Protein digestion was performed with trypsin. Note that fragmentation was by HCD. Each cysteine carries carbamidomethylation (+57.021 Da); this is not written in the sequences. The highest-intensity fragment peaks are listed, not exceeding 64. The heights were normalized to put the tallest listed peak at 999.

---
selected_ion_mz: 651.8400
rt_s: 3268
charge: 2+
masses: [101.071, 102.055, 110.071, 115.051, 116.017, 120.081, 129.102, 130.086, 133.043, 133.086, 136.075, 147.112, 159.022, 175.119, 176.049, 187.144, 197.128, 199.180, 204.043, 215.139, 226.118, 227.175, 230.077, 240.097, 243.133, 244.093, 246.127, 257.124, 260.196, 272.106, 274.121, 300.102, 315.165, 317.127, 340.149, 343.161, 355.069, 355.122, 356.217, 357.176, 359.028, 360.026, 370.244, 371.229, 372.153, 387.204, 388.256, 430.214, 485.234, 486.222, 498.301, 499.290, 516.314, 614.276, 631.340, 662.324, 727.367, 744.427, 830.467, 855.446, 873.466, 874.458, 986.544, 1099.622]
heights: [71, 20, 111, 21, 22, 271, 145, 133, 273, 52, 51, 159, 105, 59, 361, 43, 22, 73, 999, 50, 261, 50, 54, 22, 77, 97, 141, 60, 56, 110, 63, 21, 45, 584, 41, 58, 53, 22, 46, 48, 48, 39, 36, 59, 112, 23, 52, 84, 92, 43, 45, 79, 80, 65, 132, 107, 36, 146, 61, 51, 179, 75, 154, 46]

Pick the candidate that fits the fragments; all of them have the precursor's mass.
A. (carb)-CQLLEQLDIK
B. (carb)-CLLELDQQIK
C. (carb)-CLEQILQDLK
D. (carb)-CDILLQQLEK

B; (carb)-CLLELDQQIK. The number of matched b and y ions is 4 for A, 11 for B, 6 for C and 3 for D.

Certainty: confident
Explained peaks: 204.04 = b1 | 317.13 = b2 | 176.05 = a1 | 133.04 = imm C(cam) | 873.47 = y7 | 147.11 = y1 | 986.54 = y8 | 744.43 = y6 | 129.10 = y1-H2O | 130.09 = y1-NH3 | 631.34 = y5 | 372.15 = DQQ internal | 244.09 = DQ internal | 485.23 = LDQQ internal | 430.21 = b3 | 516.31 = y4 | 499.29 = y4-NH3 | 243.13 = LE internal | 199.18 = LL-CO internal | 101.07 = imm Q | 257.12 = QQ internal | 371.23 = y3-NH3 | 260.20 = y2 | 388.26 = y3 | 227.18 = LL internal | 215.14 = LE-CO internal | 357.18 = LDQ internal | 356.22 = LLE internal | 498.30 = y4-H2O | 486.22 = ELDQ internal | 370.24 = y3-H2O | 102.06 = imm E